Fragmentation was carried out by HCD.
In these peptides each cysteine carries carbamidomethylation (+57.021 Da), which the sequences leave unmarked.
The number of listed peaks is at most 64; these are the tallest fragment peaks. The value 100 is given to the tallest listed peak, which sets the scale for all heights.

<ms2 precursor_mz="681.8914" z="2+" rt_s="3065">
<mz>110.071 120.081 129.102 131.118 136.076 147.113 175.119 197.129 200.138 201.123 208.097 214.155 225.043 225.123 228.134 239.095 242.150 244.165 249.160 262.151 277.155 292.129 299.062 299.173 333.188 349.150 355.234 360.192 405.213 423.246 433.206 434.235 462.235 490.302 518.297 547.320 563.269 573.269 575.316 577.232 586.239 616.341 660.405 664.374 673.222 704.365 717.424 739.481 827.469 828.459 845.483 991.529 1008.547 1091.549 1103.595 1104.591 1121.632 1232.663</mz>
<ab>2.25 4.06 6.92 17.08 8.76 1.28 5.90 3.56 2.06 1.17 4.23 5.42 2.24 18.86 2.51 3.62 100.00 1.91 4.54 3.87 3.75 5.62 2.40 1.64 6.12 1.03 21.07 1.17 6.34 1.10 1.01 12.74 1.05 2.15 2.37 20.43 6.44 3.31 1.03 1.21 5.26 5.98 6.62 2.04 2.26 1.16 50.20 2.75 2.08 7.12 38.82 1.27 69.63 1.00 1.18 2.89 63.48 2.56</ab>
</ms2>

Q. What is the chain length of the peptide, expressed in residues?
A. 12 residues long.

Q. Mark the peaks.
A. 175.119 y1 +R; 262.151 y2 +S; 333.188 y3 +A; 434.235 y4 +T; 547.320 y5 +L; 660.405 y6 +I; 717.424 y7 +G; 845.483 y8 +Q; 423.246 y8²⁺; 1008.547 y9 +Y; 1121.632 y10 +I; 242.150 b2 +LQ; 355.234 b3 +I; 518.297 b4 +Y; 827.469 y8-H2O; 828.459 y8-NH3; 991.529 y9-NH3; 1232.663 y11-NH3; 616.341 y11-H2O²⁺; 225.123 b2-NH3; 214.155 a2; 490.302 a4; 249.160 internal-IY-CO; 277.155 internal-IY; 292.129 internal-YQ; 299.173 internal-QGI; 349.150 internal-YQG; 405.213 internal-QIY; 462.235 internal-IYQG; 136.076 imm Y

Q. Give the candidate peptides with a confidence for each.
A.
1. LQIYQGILTASR (confidence 99%)

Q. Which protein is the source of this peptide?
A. Protein phosphatase Slingshot homolog 3 (SSH3, Q8TE77), residues 460 to 471.

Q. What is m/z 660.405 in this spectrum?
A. m/z 660.405 is assigned as y6, that is, the last 6 residues (ILTASR), charge 1+.

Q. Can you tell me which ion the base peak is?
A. m/z 242.150, ion b2, the first 2 residues (LQ), charge 1+.